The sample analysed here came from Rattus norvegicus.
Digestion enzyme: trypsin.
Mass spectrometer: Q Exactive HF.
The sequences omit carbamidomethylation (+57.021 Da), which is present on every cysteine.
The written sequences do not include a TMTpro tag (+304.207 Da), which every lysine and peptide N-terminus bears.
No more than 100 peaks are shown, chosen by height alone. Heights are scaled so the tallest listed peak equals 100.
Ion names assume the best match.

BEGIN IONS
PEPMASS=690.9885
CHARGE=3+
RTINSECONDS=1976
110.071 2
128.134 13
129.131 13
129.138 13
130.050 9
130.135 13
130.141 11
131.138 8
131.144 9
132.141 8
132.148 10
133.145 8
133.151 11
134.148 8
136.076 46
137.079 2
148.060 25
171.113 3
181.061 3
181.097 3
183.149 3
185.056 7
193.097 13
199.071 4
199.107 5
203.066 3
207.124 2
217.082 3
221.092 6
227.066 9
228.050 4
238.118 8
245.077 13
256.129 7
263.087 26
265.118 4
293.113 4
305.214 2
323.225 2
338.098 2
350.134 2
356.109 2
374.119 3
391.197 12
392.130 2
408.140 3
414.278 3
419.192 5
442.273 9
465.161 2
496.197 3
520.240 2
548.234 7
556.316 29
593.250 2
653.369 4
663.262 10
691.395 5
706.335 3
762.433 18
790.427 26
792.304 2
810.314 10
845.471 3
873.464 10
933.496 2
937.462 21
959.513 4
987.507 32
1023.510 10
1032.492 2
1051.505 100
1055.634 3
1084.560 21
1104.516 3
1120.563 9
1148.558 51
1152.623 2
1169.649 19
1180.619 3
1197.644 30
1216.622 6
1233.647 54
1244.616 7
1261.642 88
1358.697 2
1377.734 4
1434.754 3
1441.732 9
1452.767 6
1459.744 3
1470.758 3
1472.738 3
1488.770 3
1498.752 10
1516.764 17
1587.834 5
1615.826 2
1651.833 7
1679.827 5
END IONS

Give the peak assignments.
immonium H = 110.071, reporter = 128.134, reporter = 129.131, reporter = 129.138, y1-H2O = 130.050, reporter = 130.135, reporter = 130.141, reporter = 131.138, reporter = 131.144, reporter = 132.141, reporter = 132.148, reporter = 133.145, reporter = 133.151, reporter = 134.148, immonium Y = 136.076, immonium Y isotope = 137.079, y1 = 148.060, internal-PT-CO = 171.113, internal-PT-H2O = 181.097, internal-GY-CO = 193.097, internal-PT = 199.107, internal-GY = 221.092, internal-PTG-H2O = 238.118, y2-H2O = 245.077, internal-PTG = 256.129, y2 = 263.087, internal-YE-CO = 265.118, internal-YE = 293.113, cleaved tag = 305.214, internal-GYE = 350.134, y3-H2O = 374.119, y3 = 392.130, internal-YED = 408.140, a1 = 414.278, internal-PTGY = 419.192, b1 = 442.273, internal-GYED = 465.161, internal-NPHM[Oxidation] = 496.197, internal-PTGYE = 548.234, b2 = 556.316, internal-PHM[Oxidation]NP = 593.250, b3 = 653.369, internal-PTGYED = 663.262, internal-PHM[Oxidation]NPL = 706.335, a4 = 762.433, b4 = 790.427, y7-H2O = 792.304, y7 = 810.314, b5-CH4SO = 873.464, b5 = 937.462, b6-CH4SO = 987.507, a6 = 1023.510, b6 = 1051.505, b7-CH4SO = 1084.560, a7 = 1120.563, b7 = 1148.558, b8-CH4SO = 1197.644, a8 = 1233.647, b8-NH3 = 1244.616, b8 = 1261.642, b9 = 1358.697, b10-H2O = 1441.732, b11-CH4SO = 1452.767, b10 = 1459.744, a11 = 1488.770, b11-H2O = 1498.752, b11 = 1516.764, b12-CH4SO = 1615.826, a12 = 1651.833, b12 = 1679.827

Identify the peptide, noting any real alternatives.
HNPHM[Oxidation]NPLPTGYEDE
Assignment confidence: 98%
Other candidates: none

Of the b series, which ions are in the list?
b1, b2, b3, b4, b5, b6, b7, b8, b9, b10, b11 and b12.

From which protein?
Cytochrome c oxidase subunit 6A1, mitochondrial (Cox6a1, P10818), residues 97 to 111.

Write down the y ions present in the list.
y1, y2, y3 and y7.

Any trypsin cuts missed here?
No site was missed.